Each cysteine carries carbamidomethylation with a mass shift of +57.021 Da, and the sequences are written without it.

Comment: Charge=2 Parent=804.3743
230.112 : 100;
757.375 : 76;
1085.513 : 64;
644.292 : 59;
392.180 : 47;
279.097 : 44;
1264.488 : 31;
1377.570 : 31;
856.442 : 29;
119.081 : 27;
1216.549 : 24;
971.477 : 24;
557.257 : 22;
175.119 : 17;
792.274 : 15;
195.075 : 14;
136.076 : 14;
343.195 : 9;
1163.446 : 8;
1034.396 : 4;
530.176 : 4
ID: YDLMNDVLSGGMHR (prob. 0.90)
Mods: none
Theoretical neutral mass: 1606.7232 Da
Precursor mass error: +6.7 ppm
Backbone bonds with an ion: 9 of 13
Source protein: Ubiquinone/menaquinone biosynthesis C-methyltransferase UbiE (ubiE, Q88D17)
Position in protein: 41-54
Organism: Pseudomonas putida
Measured neutral mass: 1606.734 Da
Marked peaks: 136.076 -> imm(Y); 175.119 -> y1; 279.097 -> b2; 392.180 -> b3; 557.257 -> y5; 644.292 -> y6; 757.375 -> y7; 856.442 -> y8; 971.477 -> y9; 1085.513 -> y10; 1216.549 -> y11

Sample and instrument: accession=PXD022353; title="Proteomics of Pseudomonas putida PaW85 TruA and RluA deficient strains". The sample material stems from Pseudomonas putida KT2440. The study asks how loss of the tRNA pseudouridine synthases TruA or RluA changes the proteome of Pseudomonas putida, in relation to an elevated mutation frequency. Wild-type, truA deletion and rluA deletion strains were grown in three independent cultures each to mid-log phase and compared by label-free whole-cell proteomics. Sample details: strain: PaW85 (KT2440 isogenic); material: whole cells; genotype: wild type; medium: M9 glucose + casamino acids; time: mid-log phase. Peptides were produced with trypsin as the protease. The instrument was LTQ Orbitrap XL.